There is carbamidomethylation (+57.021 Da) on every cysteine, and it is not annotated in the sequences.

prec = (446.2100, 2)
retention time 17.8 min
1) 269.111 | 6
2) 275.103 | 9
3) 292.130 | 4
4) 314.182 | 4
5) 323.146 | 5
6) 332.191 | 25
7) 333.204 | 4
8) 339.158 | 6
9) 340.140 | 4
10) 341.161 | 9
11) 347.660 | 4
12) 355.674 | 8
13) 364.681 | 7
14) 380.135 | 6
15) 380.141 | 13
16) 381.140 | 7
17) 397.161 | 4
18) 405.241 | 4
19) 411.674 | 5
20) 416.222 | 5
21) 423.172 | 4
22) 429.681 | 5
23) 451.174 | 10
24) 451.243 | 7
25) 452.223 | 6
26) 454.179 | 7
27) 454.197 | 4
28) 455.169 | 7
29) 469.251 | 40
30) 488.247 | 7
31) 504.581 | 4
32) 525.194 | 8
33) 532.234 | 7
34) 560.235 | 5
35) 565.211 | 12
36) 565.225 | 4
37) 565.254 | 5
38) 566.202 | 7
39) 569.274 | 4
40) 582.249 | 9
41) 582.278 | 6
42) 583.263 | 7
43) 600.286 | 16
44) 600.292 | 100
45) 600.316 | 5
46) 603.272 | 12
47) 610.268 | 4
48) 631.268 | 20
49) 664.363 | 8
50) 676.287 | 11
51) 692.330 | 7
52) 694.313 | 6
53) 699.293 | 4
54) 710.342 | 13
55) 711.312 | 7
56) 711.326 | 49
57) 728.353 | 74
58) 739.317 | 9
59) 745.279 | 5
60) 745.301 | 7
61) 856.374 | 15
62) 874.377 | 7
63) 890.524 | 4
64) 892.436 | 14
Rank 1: YQMHANK
Probability correct: 0.99
Theoretical neutral mass: 890.4069 Da
Share of listed intensity explained: 55%
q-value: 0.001
Protein match: Elongation factor G (fusA, A0A3M7LG00)
Protein positions: 368-374
Organism: Chryseobacterium nematophagum
Cleavage: one end was not made by the enzyme
Stretches of unproven order: none
Annotation: 275.10: b2-NH3; 292.13: b2; 314.18: y3-H2O; 323.15: int. HAN; 332.19: y3; 364.68: y6 2+; 423.17: b3; 451.24: y4-H2O; 452.22: y4-NH3; 469.25: y4; 532.23: a4; 560.24: b4; 583.26: y5-NH3; 600.29: y5; 603.27: a5; 631.27: b5; 711.33: y6-NH3; 728.35: y6; 745.30: b6

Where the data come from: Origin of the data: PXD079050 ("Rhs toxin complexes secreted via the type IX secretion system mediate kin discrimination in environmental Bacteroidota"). The sample analysed here came from Chryseobacterium nematophagum. Recorded for this sample: material: culture supernatant (secreted proteins); time: overnight culture; extract: TCA precipitation. Enzyme: trypsin. Mass spectrometer: timsTOF HT.